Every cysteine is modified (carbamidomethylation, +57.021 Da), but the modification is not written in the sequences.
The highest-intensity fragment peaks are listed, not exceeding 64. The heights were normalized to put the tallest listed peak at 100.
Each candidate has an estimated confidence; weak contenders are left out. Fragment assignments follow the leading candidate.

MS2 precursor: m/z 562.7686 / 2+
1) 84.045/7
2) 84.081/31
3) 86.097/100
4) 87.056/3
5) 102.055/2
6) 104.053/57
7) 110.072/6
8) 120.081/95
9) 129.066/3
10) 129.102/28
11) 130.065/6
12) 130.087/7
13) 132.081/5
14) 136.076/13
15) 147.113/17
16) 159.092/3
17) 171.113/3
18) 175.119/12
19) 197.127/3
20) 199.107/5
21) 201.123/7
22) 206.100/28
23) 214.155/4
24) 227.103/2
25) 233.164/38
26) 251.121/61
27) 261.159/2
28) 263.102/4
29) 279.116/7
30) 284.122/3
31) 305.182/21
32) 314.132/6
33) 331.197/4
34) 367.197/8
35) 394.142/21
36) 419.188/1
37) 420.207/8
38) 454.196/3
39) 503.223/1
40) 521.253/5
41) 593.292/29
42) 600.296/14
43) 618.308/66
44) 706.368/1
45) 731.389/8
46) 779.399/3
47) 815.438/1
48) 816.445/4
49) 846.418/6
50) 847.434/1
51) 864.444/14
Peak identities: y1 +K 147.113 | y3 +GT 305.182 | y4 +D 420.207 | y5 +T 521.253 | y6 +P 618.308 | y7 +I 731.389 | y8 +D 846.418 | b2 +MF 279.116 | b3 +D 394.142 | y1-H2O 129.102 | y1-NH3 130.087 | y6-H2O 600.296 | a2 251.121 | internal-PT-CO 171.113 | internal-PT 199.107 | internal-FD 263.102 | internal-PTD 314.132 | imm. K-NH3 84.081 | imm. L/I 86.097 | imm. M 104.053 | imm. F 120.081
Possible sequences:
1) MFDIPTDGTK [99%]
Precursor mass error: +0.6 ppm
Cleavages seen: 7 of 9
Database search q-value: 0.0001
From protein: (thale cress) hypothetical protein (AXX17_At1g73560, A0A178WI32)
Location: 51-60
Precursor neutral mass: 1123.523 Da
Order not shown by the fragments: M1-F2, G8-T9

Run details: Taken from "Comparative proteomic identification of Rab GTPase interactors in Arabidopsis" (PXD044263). Taxon: Arabidopsis thaliana. Sample conditions: strain: Col-0; material: roots; treatment: naphthyl acetic acid; dose: 5 µM; time: 3 days after treatment (17 days growth); medium: 0.3x Murashige and Skoog, 1% sucrose, liquid; extract: anti-GFP co-immunoprecipitation of crosslinked microsomes. Digested with trypsin. Analysis was carried out on Q Exactive.